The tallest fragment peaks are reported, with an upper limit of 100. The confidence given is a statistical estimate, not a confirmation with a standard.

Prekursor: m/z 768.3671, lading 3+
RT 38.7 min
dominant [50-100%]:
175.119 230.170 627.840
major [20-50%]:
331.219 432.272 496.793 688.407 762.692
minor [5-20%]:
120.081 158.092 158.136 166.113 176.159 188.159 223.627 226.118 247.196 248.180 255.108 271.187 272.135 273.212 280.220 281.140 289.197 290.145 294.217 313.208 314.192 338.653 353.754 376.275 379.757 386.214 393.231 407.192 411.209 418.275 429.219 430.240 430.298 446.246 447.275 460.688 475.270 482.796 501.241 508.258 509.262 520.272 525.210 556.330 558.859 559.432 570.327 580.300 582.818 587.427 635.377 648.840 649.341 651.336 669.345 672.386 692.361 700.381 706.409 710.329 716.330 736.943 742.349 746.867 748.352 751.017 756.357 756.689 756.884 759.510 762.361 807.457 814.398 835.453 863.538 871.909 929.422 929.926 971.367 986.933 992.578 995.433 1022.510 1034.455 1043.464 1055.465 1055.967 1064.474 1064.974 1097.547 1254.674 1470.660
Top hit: (tmt)-K(tmt)FEEFDEEDDDDRR
Assignment confidence: 99%
Modified residues: a TMT 6/10/11-plex tag on the N-terminus and a TMT 6/10/11-plex tag on K1 | Formula: C92[13C]8H149N23[15N]2O37 | Calculated monoisotopic mass: 2302.0755 Da | Precursor error: +1.7 ppm | Matched intensity: 50% | Cleavages seen: 12 of 13 | Taxon: Drosophila melanogaster | Precursor neutral mass: 2302.079 Da | Order taken from the database: F2-E3
Ions assigned: y1 = 175.119 | y2 = 331.219 | y2++ = 166.113 | y3 = 446.246 | y3++ = 223.627 | y4++ = 281.140 | y5++ = 338.653 | y7++ = 460.688 | y8++ = 525.210 | b1 = 587.427 | b1++ = 294.217 | b3 = 863.538 | b3++ = 432.272 | b4 = 992.578 | b4++ = 496.793 | b5++ = 570.327 | b6 = 1254.674 | b6++ = 627.840 | b7++ = 692.361 | b8++ = 756.884 | b9++ = 814.398 | b10++ = 871.909 | b11++ = 929.422 | b12++ = 986.933 | y1-NH3 = 158.092 | y2-H2O = 313.208 | y2-NH3 = 314.192 | y3-NH3 = 429.219 | y4-H2O++ = 272.135 | a1 = 559.432 | precursor-H2O+++ = 762.361 | precursor-NH3+++ = 762.692 | immonium F = 120.081 | intact tag = 230.170 | b11++ iso1 = 929.926

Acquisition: Material from Drosophila melanogaster was analysed. Conditions of this sample: run type: fraction series; strain: w1118; material: thorax (skeletal muscle), male; mixed conditions: age 1 week and 8 weeks; fraction: 2. Digestion was done with trypsin. How were the spectra acquired? On Orbitrap Fusion, using HCD.